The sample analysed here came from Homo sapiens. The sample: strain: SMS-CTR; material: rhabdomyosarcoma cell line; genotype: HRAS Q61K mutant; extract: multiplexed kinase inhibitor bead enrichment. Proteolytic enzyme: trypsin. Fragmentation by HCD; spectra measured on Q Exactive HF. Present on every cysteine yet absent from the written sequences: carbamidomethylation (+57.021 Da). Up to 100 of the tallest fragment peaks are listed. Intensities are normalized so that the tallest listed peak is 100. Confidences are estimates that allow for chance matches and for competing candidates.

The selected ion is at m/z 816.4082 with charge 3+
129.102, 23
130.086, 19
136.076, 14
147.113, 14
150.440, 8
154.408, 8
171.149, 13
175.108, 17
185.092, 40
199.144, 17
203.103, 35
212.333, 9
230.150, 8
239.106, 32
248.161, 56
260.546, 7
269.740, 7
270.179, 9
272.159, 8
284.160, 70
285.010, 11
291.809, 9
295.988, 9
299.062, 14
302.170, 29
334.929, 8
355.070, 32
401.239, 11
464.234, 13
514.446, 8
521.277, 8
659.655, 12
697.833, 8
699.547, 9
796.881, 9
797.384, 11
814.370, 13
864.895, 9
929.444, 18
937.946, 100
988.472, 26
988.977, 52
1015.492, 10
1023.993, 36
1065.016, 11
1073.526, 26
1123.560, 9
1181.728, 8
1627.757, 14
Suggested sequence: TTVVATPGQGPDRPQEVSYTDTK [90%]
Mods: none
Mass error: +2.1 ppm
Intensity explained: 70%
Backbone bonds with an ion: 9 of 22
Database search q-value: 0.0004
Taxon: Homo sapiens
Observed mass: 2446.203 Da
Peptide ends: one end was not made by the enzyme
Order not shown by the fragments: P7-Q9, G10-Y19, T20-D21
Peak annotations:
- 129.102: y1-H2O
- 130.086: y1-NH3
- 136.076: imm(Y)
- 147.113: y1
- 171.149: int. VV-CO
- 175.108: a2
- 185.092: b2-H2O
- 199.144: int. VV
- 203.103: b2
- 230.150: y2-H2O
- 248.161: y2
- 270.179: int. VVA
- 272.159: int. VAT
- 284.160: b3-H2O
- 302.170: b3
- 401.239: b4
- 464.234: y4
- 796.881: y14^2+
- 797.384: y14^2+ 13C
- 937.946: y17^2+
- 988.472: y18^2+
- 988.977: y18^2+ 13C
- 1023.993: y19^2+
- 1065.016: y20-NH3^2+
- 1073.526: y20^2+